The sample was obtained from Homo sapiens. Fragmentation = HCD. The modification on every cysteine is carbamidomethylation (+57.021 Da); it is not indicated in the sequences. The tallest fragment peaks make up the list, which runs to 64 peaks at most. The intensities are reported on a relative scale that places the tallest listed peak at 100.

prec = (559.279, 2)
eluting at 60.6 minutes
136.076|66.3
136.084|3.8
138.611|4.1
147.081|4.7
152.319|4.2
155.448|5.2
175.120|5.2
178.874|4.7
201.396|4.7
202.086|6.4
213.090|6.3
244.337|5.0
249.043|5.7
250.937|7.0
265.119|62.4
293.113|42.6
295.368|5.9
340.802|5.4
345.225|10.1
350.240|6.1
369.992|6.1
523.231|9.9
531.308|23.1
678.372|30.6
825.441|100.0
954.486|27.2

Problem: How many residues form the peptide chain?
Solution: 8 residues in total.

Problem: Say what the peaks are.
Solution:
| m/z | ion |
|---|---|
| 136.076 | immonium Y |
| 175.120 | y1+ |
| 265.119 | a2+ |
| 293.113 | b2+ |
| 345.225 | y3+ |
| 531.308 | y4+ |
| 678.372 | y5+ |
| 825.441 | y6+ |
| 954.486 | y7+ |

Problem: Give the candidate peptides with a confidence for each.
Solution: YEFFWGLR 0.99

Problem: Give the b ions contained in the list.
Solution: b2.